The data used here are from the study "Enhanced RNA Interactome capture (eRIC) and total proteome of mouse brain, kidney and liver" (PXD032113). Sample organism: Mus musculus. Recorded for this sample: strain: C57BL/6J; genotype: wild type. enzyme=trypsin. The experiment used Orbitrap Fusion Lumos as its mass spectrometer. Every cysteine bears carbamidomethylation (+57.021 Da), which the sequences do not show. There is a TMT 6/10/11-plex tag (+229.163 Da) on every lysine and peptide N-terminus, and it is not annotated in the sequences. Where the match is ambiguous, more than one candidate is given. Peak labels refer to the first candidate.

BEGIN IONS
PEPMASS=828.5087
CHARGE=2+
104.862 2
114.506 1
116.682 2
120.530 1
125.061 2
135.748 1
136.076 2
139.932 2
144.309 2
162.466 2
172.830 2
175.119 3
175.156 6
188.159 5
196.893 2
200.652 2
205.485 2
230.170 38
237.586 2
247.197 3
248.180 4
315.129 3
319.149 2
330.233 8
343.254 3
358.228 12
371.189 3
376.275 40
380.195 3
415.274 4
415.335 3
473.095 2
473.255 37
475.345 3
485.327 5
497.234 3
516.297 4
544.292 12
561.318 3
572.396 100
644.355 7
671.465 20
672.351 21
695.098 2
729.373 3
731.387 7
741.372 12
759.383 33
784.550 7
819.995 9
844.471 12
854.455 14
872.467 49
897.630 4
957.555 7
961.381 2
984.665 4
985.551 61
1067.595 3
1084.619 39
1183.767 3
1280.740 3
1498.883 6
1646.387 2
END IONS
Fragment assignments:
y1 +K	376.275
y2 +V	475.345
y3 +P	572.396
y4 +V	671.465
y5 +L	784.550
y6 +L	897.630
y7 +S	984.665
y9 +AQ	1183.767
b1 +Q	358.228
b2 +D	473.255
b3 +A	544.292
b4 +Q	672.351
b5 +S	759.383
b6 +L	872.467
b7 +L	985.551
b8 +V	1084.619
b10 +PV	1280.740
b5-H2O	741.372
b6-H2O	854.455
b8-NH3	1067.595
a1	330.233
a3	516.297
a4	644.355
a5	731.387
a6	844.471
a7	957.555
precursor-NH3++	819.995
internal DAQ	315.129
cleaved tag	230.170
Top candidate: QDAQSLLVPVK
Est. probability: 0.99
Formula: C69[13C]8H132N16[15N]2O21; Precursor mass error: +0.3 ppm; Bonds covered: 10 of 10; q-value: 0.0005; Protein match: Alpha-aminoadipic semialdehyde synthase, mitochondrial (Aass, Q99K67); Taxon: Mus musculus; Precursor neutral mass: 1655.003 Da